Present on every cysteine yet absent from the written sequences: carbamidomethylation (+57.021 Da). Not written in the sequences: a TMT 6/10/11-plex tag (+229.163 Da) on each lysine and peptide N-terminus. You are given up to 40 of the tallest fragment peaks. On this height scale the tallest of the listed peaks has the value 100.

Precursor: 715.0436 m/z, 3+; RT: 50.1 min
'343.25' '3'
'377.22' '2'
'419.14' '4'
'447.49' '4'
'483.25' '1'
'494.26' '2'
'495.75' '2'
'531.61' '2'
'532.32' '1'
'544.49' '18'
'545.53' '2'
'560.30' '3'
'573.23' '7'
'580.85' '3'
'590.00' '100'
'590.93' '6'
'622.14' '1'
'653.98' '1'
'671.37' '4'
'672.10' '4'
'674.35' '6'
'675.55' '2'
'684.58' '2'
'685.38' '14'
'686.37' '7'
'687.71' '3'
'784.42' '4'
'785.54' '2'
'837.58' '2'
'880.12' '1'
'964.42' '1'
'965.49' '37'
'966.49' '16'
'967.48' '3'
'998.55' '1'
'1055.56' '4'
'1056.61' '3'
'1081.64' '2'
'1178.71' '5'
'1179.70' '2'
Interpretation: CGINYQPPTVVPGGDLAR
Estimated confidence: near certain
Also possible: none in contention
Modifications: only the fixed ones
Molecular formula: C91[13C]4H152N25[15N]O28S
Calculated mass: 2142.1095 Da
Bond coverage: 6 of 17
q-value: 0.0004
Observed mass: 2142.109 Da
Residues whose order the peaks leave open: C1-I3, Y5-Q6, P8-V10, P12-R18
Matched peaks: y12++ (590.00) | b6 (965.49) | b6 isotope (966.49) | y7 (685.38) | y7 isotope (686.37) | b4 (674.35) | y12 (1178.71) | y8 (784.42) | b10-H2O++ (671.37) | b3 (560.30) | y7++ (343.25) | y12 isotope (1179.70) | b4 isotope (675.55) | y11 (1081.64) | y8 isotope (785.54)

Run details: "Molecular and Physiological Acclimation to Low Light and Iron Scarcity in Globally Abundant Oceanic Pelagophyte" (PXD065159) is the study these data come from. The sample comes from Pelagomonas calceolata. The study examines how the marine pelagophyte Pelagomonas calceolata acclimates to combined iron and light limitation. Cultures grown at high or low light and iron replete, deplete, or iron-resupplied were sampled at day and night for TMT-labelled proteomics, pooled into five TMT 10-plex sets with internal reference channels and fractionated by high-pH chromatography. The sample: strain: CCMP1756; material: cells; medium: Aquil synthetic seawater; mixed conditions: iron replete, deplete and resupply at high and low light, day and night, plus pooled reference; fraction: 9. The digestion used trypsin. Spectra were acquired by CID fragmentation; the instrument was LTQ Orbitrap Velos. MS2 resolution: low (0.5 m/z tolerance).